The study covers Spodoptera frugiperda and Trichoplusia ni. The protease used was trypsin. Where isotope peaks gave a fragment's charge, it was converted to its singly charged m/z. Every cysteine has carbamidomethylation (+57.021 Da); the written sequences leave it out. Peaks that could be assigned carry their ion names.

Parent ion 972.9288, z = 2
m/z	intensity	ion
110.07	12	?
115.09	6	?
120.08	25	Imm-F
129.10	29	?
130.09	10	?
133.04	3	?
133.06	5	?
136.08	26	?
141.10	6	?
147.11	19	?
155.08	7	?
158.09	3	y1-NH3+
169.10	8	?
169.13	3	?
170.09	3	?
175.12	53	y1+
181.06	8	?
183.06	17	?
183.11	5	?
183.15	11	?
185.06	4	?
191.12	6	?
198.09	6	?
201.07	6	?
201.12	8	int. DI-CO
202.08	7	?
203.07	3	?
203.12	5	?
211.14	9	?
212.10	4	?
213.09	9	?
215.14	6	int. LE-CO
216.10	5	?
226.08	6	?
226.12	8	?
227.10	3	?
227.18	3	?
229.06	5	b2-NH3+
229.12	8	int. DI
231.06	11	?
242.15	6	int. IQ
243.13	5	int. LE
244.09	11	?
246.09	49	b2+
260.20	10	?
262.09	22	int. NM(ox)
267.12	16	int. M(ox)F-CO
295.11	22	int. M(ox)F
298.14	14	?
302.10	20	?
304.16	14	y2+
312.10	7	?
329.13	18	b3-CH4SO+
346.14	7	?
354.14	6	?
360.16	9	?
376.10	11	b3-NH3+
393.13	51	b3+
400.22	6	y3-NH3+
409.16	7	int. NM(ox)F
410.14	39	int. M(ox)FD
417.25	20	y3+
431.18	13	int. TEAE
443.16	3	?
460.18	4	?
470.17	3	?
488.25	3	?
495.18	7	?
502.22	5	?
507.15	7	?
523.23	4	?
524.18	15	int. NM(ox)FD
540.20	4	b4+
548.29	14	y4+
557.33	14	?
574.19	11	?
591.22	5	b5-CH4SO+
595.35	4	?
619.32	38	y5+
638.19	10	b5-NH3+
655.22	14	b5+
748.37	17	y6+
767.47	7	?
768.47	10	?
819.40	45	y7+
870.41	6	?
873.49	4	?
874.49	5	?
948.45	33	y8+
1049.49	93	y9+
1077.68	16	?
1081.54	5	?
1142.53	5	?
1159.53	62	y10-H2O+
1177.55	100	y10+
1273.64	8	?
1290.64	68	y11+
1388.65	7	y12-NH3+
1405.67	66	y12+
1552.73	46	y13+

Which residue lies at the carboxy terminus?
Residue: arginine (R).

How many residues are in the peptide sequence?
Number of residues: 16.

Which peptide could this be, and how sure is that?
1. MNM(ox)FDIQTEAEAMLER | 95%
2. M(ox)NMFDIQTEAEAMLER | 5%
Localization is not certain.

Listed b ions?
b2, b3, b4 and b5.

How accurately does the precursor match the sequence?
The expected m/z is 972.9286, making the error +0.2 ppm.